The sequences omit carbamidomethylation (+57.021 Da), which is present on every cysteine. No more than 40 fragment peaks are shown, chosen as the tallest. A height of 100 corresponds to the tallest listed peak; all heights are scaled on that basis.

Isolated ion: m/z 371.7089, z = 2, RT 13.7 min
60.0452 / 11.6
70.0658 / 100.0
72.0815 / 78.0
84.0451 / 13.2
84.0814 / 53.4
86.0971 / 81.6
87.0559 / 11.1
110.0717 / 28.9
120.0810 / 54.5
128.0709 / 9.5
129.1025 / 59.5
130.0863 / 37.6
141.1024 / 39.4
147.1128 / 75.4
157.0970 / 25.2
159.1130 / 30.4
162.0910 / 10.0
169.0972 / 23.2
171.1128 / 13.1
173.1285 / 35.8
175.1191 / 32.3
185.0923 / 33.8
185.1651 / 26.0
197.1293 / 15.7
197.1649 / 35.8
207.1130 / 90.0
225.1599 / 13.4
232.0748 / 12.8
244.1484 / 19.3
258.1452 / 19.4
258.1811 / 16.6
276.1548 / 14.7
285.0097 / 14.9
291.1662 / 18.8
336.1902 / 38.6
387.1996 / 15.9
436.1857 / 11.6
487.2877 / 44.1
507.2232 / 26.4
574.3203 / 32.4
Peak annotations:
  147.1128 y1
  291.1662 y3
  487.2877 y5
  244.1484 y5^2+
  574.3203 y6
  336.1902 y7^2+
  169.0972 b2
  129.1025 y1-H2O
  130.0863 y1-NH3
  141.1024 a2
  60.0452 imm. S
  70.0658 imm. P
  72.0815 imm. V
  84.0814 imm. K-NH3
Best match: APSPVGSK (98%)
Mods: none | Elemental formula: C32H55N9O11 | Calculated mass: 741.4021 Da | Error: +1.5 ppm | Intensity explained: 48% | Backbone bonds with an ion: 5 of 7 | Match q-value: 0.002 | Observed mass: 741.403 Da | Order not fixed by the main ion series: P4-V5, G6-S7

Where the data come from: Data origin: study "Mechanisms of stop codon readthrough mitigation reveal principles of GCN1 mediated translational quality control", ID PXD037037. Species in the dataset: Caenorhabditis elegans and Homo sapiens. Protease for the digest: trypsin. MS instrument: Q Exactive HF | fragmentation: HCD.